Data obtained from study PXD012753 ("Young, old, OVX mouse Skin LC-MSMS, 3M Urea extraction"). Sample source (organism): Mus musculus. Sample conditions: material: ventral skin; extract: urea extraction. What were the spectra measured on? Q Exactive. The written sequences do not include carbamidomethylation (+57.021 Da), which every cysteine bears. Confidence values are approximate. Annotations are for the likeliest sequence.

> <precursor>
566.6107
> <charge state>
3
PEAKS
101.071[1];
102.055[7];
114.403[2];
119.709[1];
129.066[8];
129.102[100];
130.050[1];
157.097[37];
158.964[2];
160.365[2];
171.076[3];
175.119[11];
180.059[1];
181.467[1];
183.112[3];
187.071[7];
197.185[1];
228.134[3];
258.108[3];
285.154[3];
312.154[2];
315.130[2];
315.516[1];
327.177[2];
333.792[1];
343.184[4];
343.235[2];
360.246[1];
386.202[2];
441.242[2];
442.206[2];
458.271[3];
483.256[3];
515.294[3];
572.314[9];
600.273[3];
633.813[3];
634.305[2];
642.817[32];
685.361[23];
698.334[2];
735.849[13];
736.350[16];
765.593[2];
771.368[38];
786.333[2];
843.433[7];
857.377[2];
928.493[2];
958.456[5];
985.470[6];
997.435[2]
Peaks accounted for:
m/z 175.119: y(1)+
m/z 458.271: y(4)+
m/z 515.294: y(5)+
m/z 572.314: y(6)+
m/z 685.361: y(7)+
m/z 343.184: y(7)++
m/z 843.433: y(9)+
m/z 958.456: y(10)+
m/z 642.817: y(13)++
m/z 735.849: y(15)++
m/z 771.368: y(16)++
m/z 157.097: b(2)+
m/z 228.134: b(3)+
m/z 285.154: b(4)+
m/z 441.242: y(4)-NH3+
m/z 633.813: y(13)-H2O++
m/z 634.305: y(13)-NH3++
m/z 698.334: y(14)-H2O++
m/z 129.102: a(2)+
m/z 101.071: internal AG-CO
m/z 129.066: internal AG
m/z 171.076: internal P(ox)G
m/z 187.071: internal GE
m/z 258.108: internal AGE
m/z 327.177: internal P(ox)GR
m/z 442.206: internal P(ox)GRD
m/z 600.273: internal P(ox)GRDGT
m/z 102.055: imm(E)
m/z 736.350: y(15)++ isotope
Matches:
1. GVAGEP(ox)GRDGTP(ox)GGP(ox)GIR, 99%
Monoisotopic mass: 1696.8129 Da | Precursor mass error: -1.5 ppm | From protein: Collagen alpha-1(III) chain (Col3a1, P08121) | Organism: Mus musculus | Residues whose order the peaks leave open: G1-V2, P6-R8, G10-T11, P15-I17